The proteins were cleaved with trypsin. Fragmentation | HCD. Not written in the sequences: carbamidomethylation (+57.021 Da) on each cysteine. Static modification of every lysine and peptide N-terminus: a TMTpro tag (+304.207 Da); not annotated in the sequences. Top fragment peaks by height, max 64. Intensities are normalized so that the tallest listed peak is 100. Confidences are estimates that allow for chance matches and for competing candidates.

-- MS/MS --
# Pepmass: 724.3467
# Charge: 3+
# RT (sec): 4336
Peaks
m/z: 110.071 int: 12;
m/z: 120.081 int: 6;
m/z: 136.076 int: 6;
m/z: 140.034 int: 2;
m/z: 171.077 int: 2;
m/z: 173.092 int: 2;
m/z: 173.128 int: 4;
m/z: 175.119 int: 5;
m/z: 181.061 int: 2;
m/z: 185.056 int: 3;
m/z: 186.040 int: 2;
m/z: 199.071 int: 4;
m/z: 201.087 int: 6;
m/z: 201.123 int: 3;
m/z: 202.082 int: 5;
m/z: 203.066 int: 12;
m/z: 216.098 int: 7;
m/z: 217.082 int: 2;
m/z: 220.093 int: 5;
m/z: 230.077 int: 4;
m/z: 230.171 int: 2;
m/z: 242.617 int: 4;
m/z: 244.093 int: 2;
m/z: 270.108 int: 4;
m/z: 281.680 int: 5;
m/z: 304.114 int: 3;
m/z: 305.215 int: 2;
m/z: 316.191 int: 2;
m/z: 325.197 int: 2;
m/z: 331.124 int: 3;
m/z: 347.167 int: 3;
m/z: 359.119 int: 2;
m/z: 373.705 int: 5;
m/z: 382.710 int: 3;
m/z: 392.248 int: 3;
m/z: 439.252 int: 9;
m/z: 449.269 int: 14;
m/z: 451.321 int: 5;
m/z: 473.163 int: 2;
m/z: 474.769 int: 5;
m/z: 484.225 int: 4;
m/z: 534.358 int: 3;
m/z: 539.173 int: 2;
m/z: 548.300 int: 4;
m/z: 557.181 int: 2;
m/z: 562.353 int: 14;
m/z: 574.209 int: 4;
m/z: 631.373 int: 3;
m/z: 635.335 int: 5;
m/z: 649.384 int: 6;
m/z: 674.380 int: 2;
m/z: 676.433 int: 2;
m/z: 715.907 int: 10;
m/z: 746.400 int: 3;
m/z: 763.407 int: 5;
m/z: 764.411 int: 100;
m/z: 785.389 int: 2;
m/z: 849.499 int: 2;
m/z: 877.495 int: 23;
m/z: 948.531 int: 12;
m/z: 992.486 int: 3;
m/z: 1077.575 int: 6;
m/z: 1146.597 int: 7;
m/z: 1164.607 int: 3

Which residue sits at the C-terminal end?
S, serine.

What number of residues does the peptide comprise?
The peptide has 18 residues.

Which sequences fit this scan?
1. SGLSDLAESLTNDNETNS, 0.99

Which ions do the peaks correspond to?
220.093 y2, 392.248 b1, 449.269 b2, 562.353 b3, 649.384 b4, 764.411 b5, 877.495 b6, 948.531 b7, 1077.575 b8, 1164.607 b9, 202.082 y2-H2O, 203.066 y2-NH3, 304.114 y3-NH3, 631.373 b4-H2O, 746.400 b5-H2O, 1146.597 b9-H2O, 534.358 a3, 849.499 a6, 173.092 int(AE-CO), 173.128 int(LS-CO), 199.071 int(ES-H2O), 201.087 int(AE), 201.123 int(LS), 216.098 int(TN), 217.082 int(ES), 230.077 int(ND), 244.093 int(NE), 331.124 int(TND), 359.119 int(DNE), 473.163 int(NDNE), 305.215 intact tag

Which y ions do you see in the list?
y2.